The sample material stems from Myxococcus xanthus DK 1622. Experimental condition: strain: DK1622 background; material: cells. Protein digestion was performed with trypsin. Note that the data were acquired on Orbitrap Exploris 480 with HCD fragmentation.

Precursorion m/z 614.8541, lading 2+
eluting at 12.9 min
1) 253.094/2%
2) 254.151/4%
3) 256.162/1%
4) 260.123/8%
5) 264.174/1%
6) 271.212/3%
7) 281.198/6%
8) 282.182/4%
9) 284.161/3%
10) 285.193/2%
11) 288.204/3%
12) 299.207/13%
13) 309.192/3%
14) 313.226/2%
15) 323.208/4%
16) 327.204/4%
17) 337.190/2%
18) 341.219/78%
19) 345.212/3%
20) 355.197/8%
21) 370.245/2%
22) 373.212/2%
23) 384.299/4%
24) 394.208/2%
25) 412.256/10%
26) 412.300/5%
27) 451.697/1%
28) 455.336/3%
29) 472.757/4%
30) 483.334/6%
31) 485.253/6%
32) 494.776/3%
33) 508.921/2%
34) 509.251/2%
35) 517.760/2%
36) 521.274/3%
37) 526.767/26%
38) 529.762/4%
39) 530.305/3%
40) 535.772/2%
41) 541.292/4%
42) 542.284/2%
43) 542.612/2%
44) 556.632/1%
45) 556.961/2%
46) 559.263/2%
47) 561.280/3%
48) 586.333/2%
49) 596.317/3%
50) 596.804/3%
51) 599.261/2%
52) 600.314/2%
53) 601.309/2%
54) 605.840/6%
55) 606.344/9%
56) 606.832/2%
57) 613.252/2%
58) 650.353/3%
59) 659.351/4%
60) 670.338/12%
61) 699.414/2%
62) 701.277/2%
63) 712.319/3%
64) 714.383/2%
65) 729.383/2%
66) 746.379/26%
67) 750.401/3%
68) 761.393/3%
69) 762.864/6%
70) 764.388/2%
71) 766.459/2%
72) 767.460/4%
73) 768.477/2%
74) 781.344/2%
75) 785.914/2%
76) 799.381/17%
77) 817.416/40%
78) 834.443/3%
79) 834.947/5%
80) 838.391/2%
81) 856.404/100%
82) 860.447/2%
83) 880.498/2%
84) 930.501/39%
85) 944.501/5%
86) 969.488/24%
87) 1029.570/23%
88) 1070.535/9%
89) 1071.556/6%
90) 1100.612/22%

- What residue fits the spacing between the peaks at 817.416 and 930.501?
  Difference 113.085, in line with leucine or isoleucine (L/I) (residue mass 113.084).

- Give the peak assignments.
  y2 +LR = 288.20 | y4 +QN = 530.31 | y5 +E = 659.35 | y6 +S = 746.38 | y7 +A = 817.42 | y8 +L = 930.50 | y9 +V = 1029.57 | y10 +A = 1100.61 | b3 +KAV = 299.21 | b5 +LA = 483.33 | b7 +SE = 699.41 | b3-H2O = 281.20 | b3-NH3 = 282.18 | a3 = 271.21 | a5 = 455.34 | parent-NH3++ = 606.34

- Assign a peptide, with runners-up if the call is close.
  KAVLASEQNLR
How sure: 99%
Likely interfering peptide: ASTLGEEEAPPK/2 at m/z 614.81, with b3 = 260.12 | y3 = 341.22 | b4 = 373.21 | y4 = 412.26 | y6 = 670.34 | y7 = 799.38 | y8 = 856.40 | y9 = 969.49 | y10 = 1070.54